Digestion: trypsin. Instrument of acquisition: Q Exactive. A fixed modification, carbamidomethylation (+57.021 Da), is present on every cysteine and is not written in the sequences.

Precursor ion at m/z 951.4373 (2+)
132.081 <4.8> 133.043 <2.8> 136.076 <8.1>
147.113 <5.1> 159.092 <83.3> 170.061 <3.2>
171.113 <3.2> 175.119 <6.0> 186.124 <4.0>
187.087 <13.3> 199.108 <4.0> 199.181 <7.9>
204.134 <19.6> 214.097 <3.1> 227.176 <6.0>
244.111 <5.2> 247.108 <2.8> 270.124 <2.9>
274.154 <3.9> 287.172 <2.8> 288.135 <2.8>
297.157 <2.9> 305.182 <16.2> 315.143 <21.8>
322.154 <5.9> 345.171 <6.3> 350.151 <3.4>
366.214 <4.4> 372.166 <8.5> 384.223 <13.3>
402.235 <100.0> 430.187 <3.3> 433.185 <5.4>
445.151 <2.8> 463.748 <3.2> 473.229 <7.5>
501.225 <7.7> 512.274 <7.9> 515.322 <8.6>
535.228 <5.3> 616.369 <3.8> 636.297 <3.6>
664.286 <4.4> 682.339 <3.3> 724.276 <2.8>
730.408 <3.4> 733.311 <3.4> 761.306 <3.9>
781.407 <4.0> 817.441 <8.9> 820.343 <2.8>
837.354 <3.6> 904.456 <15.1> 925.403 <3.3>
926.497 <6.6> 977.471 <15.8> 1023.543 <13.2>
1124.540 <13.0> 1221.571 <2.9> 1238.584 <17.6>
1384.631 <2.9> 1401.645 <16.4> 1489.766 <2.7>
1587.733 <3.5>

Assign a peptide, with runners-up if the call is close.
AGWWYNFCSNTLPTGK (prob. 99%)

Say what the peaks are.
133.043: imm C(cam), 136.076: imm Y, 147.113: y1, 159.092: imm W, 171.113: internal PT-CO, 186.124: y2-H2O, 199.108: internal PT, 204.134: y2, 287.172: y3-H2O, 305.182: y3, 315.143: b3, 322.154: internal WY-CO, 350.151: internal WY, 384.223: y4-H2O, 402.235: y4, 430.187: internal GWW, 473.229: a4, 501.225: b4, 515.322: y5, 616.369: y6, 636.297: a5, 664.286: b5, 730.408: y7, 761.306: b6-NH3, 817.441: y8, 925.403: b7, 977.471: y9, 1124.540: y10, 1238.584: y11, 1384.631: y12-NH3, 1401.645: y12, 1587.733: y13

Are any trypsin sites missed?
Zero.

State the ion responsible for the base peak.
The signal at m/z 402.235 is annotated y4: the last 4 residues (PTGK), charge 1+.

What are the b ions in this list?
b3, b4, b5 and b7.